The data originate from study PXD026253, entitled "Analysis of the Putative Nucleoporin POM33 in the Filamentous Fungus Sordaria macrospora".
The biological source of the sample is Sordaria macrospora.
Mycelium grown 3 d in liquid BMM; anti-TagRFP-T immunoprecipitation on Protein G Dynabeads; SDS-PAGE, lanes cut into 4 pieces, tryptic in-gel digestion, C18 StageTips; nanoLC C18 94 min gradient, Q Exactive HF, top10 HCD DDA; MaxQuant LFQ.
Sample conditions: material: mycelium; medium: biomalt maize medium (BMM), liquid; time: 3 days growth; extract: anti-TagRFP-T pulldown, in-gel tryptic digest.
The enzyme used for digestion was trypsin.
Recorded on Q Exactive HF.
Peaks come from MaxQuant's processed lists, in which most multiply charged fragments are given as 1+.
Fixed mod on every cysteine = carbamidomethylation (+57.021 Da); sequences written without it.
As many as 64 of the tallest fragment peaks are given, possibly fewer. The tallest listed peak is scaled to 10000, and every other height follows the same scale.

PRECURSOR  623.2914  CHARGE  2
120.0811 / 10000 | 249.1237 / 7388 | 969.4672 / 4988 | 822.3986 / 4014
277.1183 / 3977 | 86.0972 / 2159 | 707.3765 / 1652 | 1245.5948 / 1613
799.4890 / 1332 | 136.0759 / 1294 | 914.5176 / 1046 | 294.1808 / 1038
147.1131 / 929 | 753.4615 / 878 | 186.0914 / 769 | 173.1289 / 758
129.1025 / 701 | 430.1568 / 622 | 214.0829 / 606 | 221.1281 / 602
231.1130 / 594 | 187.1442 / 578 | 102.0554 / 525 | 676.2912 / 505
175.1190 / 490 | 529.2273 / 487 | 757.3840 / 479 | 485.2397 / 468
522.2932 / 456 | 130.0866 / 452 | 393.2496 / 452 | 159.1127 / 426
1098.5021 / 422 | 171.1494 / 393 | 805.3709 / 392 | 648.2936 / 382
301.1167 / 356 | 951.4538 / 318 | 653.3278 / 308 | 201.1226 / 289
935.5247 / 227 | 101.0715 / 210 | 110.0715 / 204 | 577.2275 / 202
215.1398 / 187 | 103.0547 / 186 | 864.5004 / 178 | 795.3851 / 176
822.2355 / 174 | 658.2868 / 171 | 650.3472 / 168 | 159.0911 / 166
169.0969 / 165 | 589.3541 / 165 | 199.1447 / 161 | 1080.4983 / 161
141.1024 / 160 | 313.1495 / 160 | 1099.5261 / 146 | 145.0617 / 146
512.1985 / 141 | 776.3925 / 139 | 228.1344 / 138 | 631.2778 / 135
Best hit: FEFN[Deamidated]GQEVFK - very high, 99%
PTMs: deamidation on N4; Molecular formula: C59H80N12O18; Calculated mass: 1244.5714 Da; Explained intensity: 67%; Bonds covered: 9 of 9; Protein's organism: Sordaria macrospora; Precursor neutral mass: 1244.568 Da
Interpreted peaks: y1+ = 147.1131 | y2+ = 294.1808 | y3+ = 393.2496 | y4+ = 522.2932 | y5+ = 650.3472 | y6+ = 707.3765 | y7+ = 822.3986 | y8+ = 969.4672 | y8++ = 485.2397 | y9+ = 1098.5021 | b2+ = 277.1183 | y1-H2O+ = 129.1025 | y1-NH3+ = 130.0866 | y7-NH3+ = 805.3709 | y8-H2O+ = 951.4538 | y9-H2O+ = 1080.4983 | a2+ = 249.1237 | internal N[Deamidated]GQ = 301.1167 | internal N[Deamidated]GQE = 430.1568 | imm(Q) = 101.0715 | imm(E) = 102.0554 | imm(F) = 120.0811